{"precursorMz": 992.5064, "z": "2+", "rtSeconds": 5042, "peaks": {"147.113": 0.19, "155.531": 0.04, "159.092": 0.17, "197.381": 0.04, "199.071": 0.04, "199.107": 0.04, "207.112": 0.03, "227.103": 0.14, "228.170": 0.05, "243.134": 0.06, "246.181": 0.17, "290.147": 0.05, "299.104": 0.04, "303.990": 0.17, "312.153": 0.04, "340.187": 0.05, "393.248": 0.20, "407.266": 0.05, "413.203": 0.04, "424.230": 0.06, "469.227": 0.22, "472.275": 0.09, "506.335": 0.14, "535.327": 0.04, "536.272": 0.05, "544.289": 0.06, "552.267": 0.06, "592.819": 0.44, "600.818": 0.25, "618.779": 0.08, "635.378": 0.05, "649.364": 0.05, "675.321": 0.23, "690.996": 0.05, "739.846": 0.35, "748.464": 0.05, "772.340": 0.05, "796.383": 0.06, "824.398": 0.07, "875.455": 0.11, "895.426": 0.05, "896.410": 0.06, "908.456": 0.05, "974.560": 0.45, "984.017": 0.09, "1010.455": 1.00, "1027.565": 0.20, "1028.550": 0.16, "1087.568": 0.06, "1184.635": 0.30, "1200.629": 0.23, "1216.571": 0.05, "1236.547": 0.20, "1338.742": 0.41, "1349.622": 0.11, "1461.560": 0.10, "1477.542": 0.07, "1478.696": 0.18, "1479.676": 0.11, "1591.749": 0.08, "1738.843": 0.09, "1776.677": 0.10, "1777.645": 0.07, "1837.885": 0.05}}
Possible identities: {"(ac)-AGPRPSSEADPEIELFVK": "almost certain"}
Mods: acetylation on the N-terminus
Calculated monoisotopic mass: 1982.9949 Da
Matched intensity: 52%
Cleavages seen: 10 of 17
Protein: Chloride intracellular channel protein 2 (CLIC2, A2VE46)
Protein positions: 2-19
Species: Bos taurus
Neutral mass: 1982.998 Da
Order not shown by the fragments: A1-R4, P5-E8, P11-E12
Peaks accounted for: {"147.11": "y1+", "246.18": "y2+", "393.25": "y3+", "506.34": "y4+", "635.38": "y5+", "748.46": "y6+", "974.56": "y8+", "424.23": "b4+", "824.40": "b8+", "895.43": "b9+", "1010.46": "b10+", "1236.55": "b12+", "618.78": "b12++", "1349.62": "b13+", "675.32": "b13++", "1478.70": "b14+", "739.85": "b14++", "1591.75": "b15+", "796.38": "b15++", "1738.84": "b16+", "1837.89": "b17+", "228.17": "y2-H2O+", "199.11": "internal PE-CO", "227.10": "internal PE", "243.13": "internal EI", "340.19": "internal PEI", "469.23": "internal PEIE"}

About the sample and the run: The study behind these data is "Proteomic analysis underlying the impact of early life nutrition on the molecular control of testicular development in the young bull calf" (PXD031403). Sample organism: Bos taurus. Experimental condition: material: testes parenchyma. Cleaved with trypsin. Setup: Q Exactive, HCD.